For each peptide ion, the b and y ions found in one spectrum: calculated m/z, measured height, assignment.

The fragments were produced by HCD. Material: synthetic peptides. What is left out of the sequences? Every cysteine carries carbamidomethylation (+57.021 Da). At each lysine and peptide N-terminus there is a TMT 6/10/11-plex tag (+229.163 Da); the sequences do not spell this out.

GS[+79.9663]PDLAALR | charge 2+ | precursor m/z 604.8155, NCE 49
	175.119 : 999 "y1"
	272.184 : 20 "y5²⁺"
	287.192 : 370 "b1"
	288.203 : 100 "y2"
	359.240 : 100 "y3"
	430.277 : 110 "y4"
	454.190 : 50 "b2"
	543.361 : 609 "y5"
	658.388 : 40 "y6"
	666.270 : 210 "b4"
	755.441 : 110 "y7"
	779.354 : 20 "b5"

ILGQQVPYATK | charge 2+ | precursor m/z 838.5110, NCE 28
	343.254 : 320 "b1"
	376.276 : 150 "y1"
	456.338 : 240 "b2"
	477.323 : 120 "y2"
	513.360 : 90 "b3"
	548.361 : 80 "y3"
	641.418 : 130 "b4"
	711.424 : 30 "y4"
	769.477 : 310 "b5"
	808.477 : 999 "y5"
	868.545 : 679 "b6"
	907.545 : 140 "y6"
	1035.604 : 80 "y7"
	1128.661 : 40 "b8"
	1163.662 : 40 "y8"
	1199.699 : 60 "b9"
	1220.684 : 180 "y9"
	1300.746 : 30 "b10"
	1333.768 : 170 "y10"

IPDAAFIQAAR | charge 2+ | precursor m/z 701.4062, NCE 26
	175.119 : 60 "y1"
	343.254 : 789 "b1"
	530.283 : 30 "y10²⁺"
	555.334 : 210 "b3"
	626.371 : 10 "b4"
	697.408 : 20 "b5"
	705.404 : 20 "y6"
	776.441 : 20 "y7"
	844.477 : 40 "b6"
	847.478 : 270 "y8"
	957.561 : 40 "b7"
	962.505 : 10 "y9"
	1059.558 : 999 "y10"
	1085.619 : 20 "b8"
	1156.656 : 20 "b9"
	1227.693 : 40 "b10"

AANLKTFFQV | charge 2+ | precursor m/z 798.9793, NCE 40
	118.086 : 20 "y1"
	246.145 : 80 "y2"
	301.207 : 989 "b1"
	372.244 : 589 "b2"
	393.213 : 30 "y3"
	478.818 : 589 "b5²⁺"
	486.287 : 999 "b3"
	529.342 : 509 "b6²⁺"
	599.371 : 460 "b4"
	602.876 : 450 "b7²⁺"
	676.411 : 180 "b8²⁺"
	740.440 : 90 "b9²⁺"
	956.629 : 50 "b5"
	998.587 : 60 "y6"
	1057.677 : 20 "b6"
	1111.671 : 30 "y7"
	1225.714 : 20 "y8"
	1296.751 : 40 "y9"

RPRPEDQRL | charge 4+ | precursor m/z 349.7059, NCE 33
	132.102 : 33 "y1"
	193.639 : 200 "b1²⁺"
	213.813 : 33 "b3³⁺"
	288.203 : 83 "y2"
	289.178 : 166 "b5³⁺"
	320.216 : 33 "b3²⁺"
	327.521 : 999 "b6³⁺"
	368.743 : 33 "b4²⁺"
	370.207 : 150 "b7³⁺"
	379.196 : 33 "y6²⁺"
	416.262 : 483 "y3"
	422.241 : 17 "b8³⁺"
	490.777 : 133 "b6²⁺"
	505.773 : 133 "y8²⁺"
	531.289 : 83 "y4"
	554.807 : 67 "b7²⁺"
	660.331 : 33 "y5"
	757.384 : 33 "y6"

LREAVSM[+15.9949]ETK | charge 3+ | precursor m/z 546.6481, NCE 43
	239.165 : 30 "y2²⁺"
	250.181 : 190 "b2²⁺"
	314.703 : 250 "b3²⁺"
	343.254 : 120 "b1"
	350.221 : 210 "b4²⁺"
	376.276 : 999 "y1"
	399.755 : 140 "b5²⁺"
	443.271 : 280 "b6²⁺"
	477.323 : 759 "y2"
	499.355 : 40 "b2"
	516.789 : 20 "b7²⁺"
	606.366 : 390 "y3"
	628.398 : 30 "b3"
	699.435 : 100 "b4"
	798.503 : 70 "b5"
	885.536 : 60 "b6"

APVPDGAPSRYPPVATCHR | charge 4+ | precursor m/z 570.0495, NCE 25
	175.119 : 60 "y1"
	236.608 : 20 "y3²⁺"
	287.132 : 80 "y4²⁺"
	301.207 : 160 "b1"
	312.178 : 30 "y2"
	322.650 : 60 "y5²⁺"
	398.260 : 30 "b2"
	469.237 : 70 "y8²⁺"
	472.209 : 50 "y3"
	480.910 : 200 "y12³⁺"
	497.328 : 999 "b3"
	504.589 : 20 "y13³⁺"
	523.597 : 110 "y14³⁺"
	573.256 : 180 "y4"
	589.330 : 50 "b10²⁺"
	594.290 : 639 "y16³⁺"
	644.293 : 340 "y5"
	670.862 : 480 "b11²⁺"
	672.336 : 80 "y11²⁺"
	709.408 : 120 "b5"
	720.862 : 909 "y12²⁺"
	743.362 : 60 "y6"
	756.380 : 60 "y13²⁺"
	766.430 : 150 "b6"
	784.891 : 240 "y14²⁺"
	817.449 : 170 "b14²⁺"
	837.467 : 90 "b7"
	840.414 : 100 "y7"
	842.405 : 220 "y15²⁺"
	852.967 : 60 "b15²⁺"
	890.931 : 220 "y16²⁺"

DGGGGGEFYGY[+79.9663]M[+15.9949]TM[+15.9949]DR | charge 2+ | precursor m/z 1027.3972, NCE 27
	175.119 : 450 "y1"
	290.146 : 60 "y2"
	345.197 : 999 "b1"
	402.219 : 70 "b2"
	437.181 : 40 "y3"
	459.240 : 100 "b3"
	516.262 : 70 "b4"
	538.229 : 40 "y4"
	573.283 : 80 "b5"
	630.304 : 50 "b6"
	685.264 : 40 "y5"
	759.347 : 240 "b7"
	906.415 : 180 "b8"
	985.315 : 80 "y7"
	1069.479 : 210 "b9"
	1126.500 : 50 "b10"
	1148.379 : 70 "y8"
	1295.447 : 70 "y9"
	1369.530 : 60 "b11"
	1481.511 : 30 "y11"
	1709.597 : 180 "y15"
	1879.675 : 70 "b15"

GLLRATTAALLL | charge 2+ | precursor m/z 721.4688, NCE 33
	132.102 : 10 "y1"
	245.186 : 140 "y2"
	287.192 : 10 "b1"
	400.276 : 10 "b2"
	471.800 : 20 "b7²⁺"
	507.319 : 50 "b8²⁺"
	542.837 : 350 "b9²⁺"
	599.379 : 999 "b10²⁺"
	655.922 : 849 "b11²⁺"
	1013.630 : 10 "b8"
	1084.668 : 50 "b9"
	1197.752 : 90 "b10"

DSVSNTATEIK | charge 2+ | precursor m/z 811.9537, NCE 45
	345.197 : 999 "b1"
	376.276 : 719 "y1"
	432.229 : 849 "b2"
	489.360 : 350 "y2"
	531.298 : 390 "b3"
	719.450 : 150 "y4"
	732.373 : 300 "b5"
	790.487 : 70 "y5"
	833.420 : 200 "b6"
	891.535 : 50 "y6"
	904.457 : 110 "b7"
	1005.505 : 90 "b8"
	1092.610 : 40 "y8"
	1134.548 : 80 "b9"

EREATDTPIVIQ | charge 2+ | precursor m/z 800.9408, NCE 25
	147.076 : 60 "y1"
	260.160 : 90 "y2"
	359.229 : 20 "y3"
	466.238 : 90 "b6²⁺"
	516.762 : 30 "b7²⁺"
	565.288 : 30 "b8²⁺"
	569.366 : 20 "y5"
	621.838 : 370 "y11²⁺"
	670.413 : 40 "y6"
	671.364 : 999 "b10²⁺"
	727.906 : 629 "b11²⁺"
	931.468 : 80 "b6"
	1032.516 : 30 "b7"
	1242.669 : 50 "y11"
	1341.721 : 80 "b10"
	1454.805 : 20 "b11"

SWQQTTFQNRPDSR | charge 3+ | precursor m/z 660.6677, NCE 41
	175.119 : 150 "y1"
	262.151 : 999 "y2"
	317.202 : 160 "b1"
	377.178 : 20 "y3"
	474.231 : 100 "y4"
	503.282 : 170 "b2"
	611.302 : 20 "y10²⁺"
	631.340 : 220 "b3"
	753.886 : 10 "b10²⁺"
	759.399 : 100 "b4"
	859.926 : 50 "b12²⁺"
	961.494 : 50 "b6"
	1350.664 : 10 "b9"